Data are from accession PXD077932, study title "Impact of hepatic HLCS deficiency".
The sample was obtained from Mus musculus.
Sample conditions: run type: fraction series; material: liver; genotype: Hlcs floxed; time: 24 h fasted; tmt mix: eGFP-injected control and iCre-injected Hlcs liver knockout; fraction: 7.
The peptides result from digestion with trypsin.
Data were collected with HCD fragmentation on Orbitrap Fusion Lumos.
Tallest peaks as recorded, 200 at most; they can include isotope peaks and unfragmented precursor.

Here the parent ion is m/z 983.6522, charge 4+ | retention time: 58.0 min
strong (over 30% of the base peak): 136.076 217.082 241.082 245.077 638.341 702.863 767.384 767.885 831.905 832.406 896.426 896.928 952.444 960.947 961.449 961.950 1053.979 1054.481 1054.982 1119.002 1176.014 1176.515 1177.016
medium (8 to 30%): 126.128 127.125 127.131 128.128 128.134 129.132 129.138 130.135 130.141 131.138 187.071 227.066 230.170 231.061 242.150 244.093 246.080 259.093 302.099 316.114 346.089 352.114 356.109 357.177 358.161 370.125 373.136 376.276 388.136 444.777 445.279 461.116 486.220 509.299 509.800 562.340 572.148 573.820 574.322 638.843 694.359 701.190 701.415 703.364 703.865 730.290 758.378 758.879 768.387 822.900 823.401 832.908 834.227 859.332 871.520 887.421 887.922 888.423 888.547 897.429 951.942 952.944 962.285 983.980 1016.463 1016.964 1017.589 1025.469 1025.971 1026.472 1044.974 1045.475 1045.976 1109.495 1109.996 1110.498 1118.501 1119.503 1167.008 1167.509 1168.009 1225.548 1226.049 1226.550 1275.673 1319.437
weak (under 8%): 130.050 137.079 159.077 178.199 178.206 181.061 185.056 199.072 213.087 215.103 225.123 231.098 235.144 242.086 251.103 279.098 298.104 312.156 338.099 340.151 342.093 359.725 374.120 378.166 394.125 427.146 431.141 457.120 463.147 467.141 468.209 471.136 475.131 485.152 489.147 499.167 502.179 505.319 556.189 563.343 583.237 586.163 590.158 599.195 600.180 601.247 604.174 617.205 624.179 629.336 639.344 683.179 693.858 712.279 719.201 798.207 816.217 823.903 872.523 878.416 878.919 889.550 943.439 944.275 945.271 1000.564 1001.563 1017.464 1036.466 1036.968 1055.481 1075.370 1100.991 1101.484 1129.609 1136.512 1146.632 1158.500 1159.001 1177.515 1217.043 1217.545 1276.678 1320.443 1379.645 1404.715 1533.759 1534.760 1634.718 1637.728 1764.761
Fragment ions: tag reporter 126.13; tag reporter 127.13; tag reporter 127.13; tag reporter 128.13; tag reporter 128.13; tag reporter 129.13; tag reporter 129.14; tag reporter 130.14; tag reporter 130.14; tag reporter 131.14; immonium Y 136.08; immonium Y iso1 137.08; int EG-28 159.08; int EG 187.07; int VD 215.10; a2 217.08; b2-18 227.07; intact tag 230.17; int DD 231.06; int EE-28 231.10; int EE-18 241.08; int EE-18 iso1 242.09; int IQ 242.15; int QD 244.09; b2 245.08; b2 iso1 246.08; int DY-28 251.10; int EE 259.09; int DY 279.10; int EGE-18 298.10; int DEG 302.10; int EGE 316.11; b3-18 340.15; int DDD 346.09; int DEE-18 356.11; int IQD 357.18; b3 358.16; y4^2 359.73; int EEE-18 370.13; int QDE 373.14; int DEE 374.12; y1 376.28; int DYV 378.17; int EEE 388.14; int DDY 394.13; int DEGE 431.14; y6^2 444.78; y6^2 iso1 445.28; int DDDD 461.12; b4-18 468.21; int EDDD 475.13; b4 486.22; int DEED 489.15; int QDEE 502.18; y2 505.32; y7^2 509.30; y7^2 iso1 509.80; y3 562.34; y3 iso1 563.34; y8^2 573.82; y8^2 iso1 574.32; b5-18 583.24; b5 601.25; y9-18^2 629.34; y9^2 638.34; y9^2 iso1 638.84; y9^2 iso2 639.34; y10-18^2 693.86; y10-18^2 iso1 694.36; y4-17 701.42; y10^2 702.86; y10^2 iso1 703.36; y10^2 iso2 703.87; b6-18 712.28; b6 730.29; y11-18^2 758.38; y11-18^2 iso1 758.88; y11^2 767.38; y11^2 iso1 767.89; y11^2 iso2 768.39; y12-18^2 822.90; y12-18^2 iso1 823.40; y12-18^2 iso2 823.90; y12^2 831.91; y12^2 iso1 832.41; y12^2 iso2 832.91; b7 859.33; y6-17 871.52; y6-17 iso1 872.52; y13-18^2 887.42; y13-18^2 iso1 887.92; y13-18^2 iso2 888.42; y6 888.55; y6 iso1 889.55; y13^2 896.43; y13^2 iso1 896.93; y13^2 iso2 897.43; y14-18^2 951.94; y14-18^2 iso1 952.44; y14-18^2 iso2 952.94; y14^2 960.95; y14^2 iso1 961.45; y14^2 iso2 961.95; y7-17 1000.56; y7-17 iso1 1001.56; y15-18^2 1016.46; y15-17^2 1016.96; y15-17^2 iso1 1017.46; y7 1017.59; y15^2 1025.47; y15^2 iso1 1025.97; y15^2 iso2 1026.47; y16-18^2 1044.97; y16-18^2 iso1 1045.48; y16-18^2 iso2 1045.98; y16^2 1053.98; y16^2 iso1 1054.48; y16^2 iso2 1054.98; y16^2 iso3 1055.48; y17-18^2 1109.50; y17-18^2 iso1 1110.00; y17-18^2 iso2 1110.50; y17^2 1118.50; y17^2 iso1 1119.00; y17^2 iso2 1119.50; y8-17 1129.61; y8 1146.63; y18-18^2 1167.01; y18-17^2 1167.51; y18-17^2 iso1 1168.01; y18^2 1176.01; y18^2 iso1 1176.52; y18^2 iso2 1177.02; y18^2 iso3 1177.52; y19-17^2 1217.04; y19-17^2 iso1 1217.55; y19^2 1225.55; y19^2 iso1 1226.05; y19^2 iso2 1226.55; y9 1275.67; y9 iso1 1276.68; b11 1319.44; b11 iso1 1320.44; y10 1404.72; y11 1533.76; y11 iso1 1534.76
Matches:
- DEIQDEEDDDDYVDEGEEEEEEEEEGLRGEK[TMT6plex]	99%
Molecular formula: C155[13C]4H236N37[15N]O78 | Error: +0.6 ppm | Matched intensity: 89% | Backbone bonds with an ion: 25 of 30 | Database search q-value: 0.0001 | Species: Mus musculus | Precursor neutral mass: 3930.580 Da | Order taken from the database: D1-E2, G26-L27